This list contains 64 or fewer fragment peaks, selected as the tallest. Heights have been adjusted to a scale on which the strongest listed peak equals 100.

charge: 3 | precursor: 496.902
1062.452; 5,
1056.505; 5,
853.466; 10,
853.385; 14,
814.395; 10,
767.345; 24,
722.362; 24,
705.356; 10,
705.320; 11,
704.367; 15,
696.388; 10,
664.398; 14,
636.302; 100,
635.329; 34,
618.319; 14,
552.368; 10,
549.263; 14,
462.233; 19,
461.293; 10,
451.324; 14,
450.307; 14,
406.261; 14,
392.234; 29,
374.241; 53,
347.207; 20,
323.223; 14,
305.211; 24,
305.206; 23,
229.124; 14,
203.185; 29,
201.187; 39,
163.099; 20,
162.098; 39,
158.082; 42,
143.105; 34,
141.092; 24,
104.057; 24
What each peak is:
347.207,y3
462.233,y4
549.263,y5
636.302,y6
767.345,y7
635.329,b3
722.362,b4
305.211,tag ion
Putative peptide: (+304.21)-SQDSMSSDTAR (0.99)
PTMs: an iTRAQ 8-plex tag on the N-terminus; Molecular formula: C50[13C]7H97N18[15N]O25S; Calculated monoisotopic mass: 1487.6829 Da; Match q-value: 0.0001; From protein: DNA replication licensing factor MCM3 (MCM3, P25205); Protein's organism: Homo sapiens; Measured neutral mass: 1487.684 Da; Stretches of unproven order: S1-D3, T9-R11

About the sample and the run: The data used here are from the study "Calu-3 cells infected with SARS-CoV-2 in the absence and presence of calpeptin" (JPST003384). Species sampled: Homo sapiens. The sample: strain: Calu-3; material: cells. Peptides were produced with trypsin as the protease. Which instrument? TripleTOF 5600.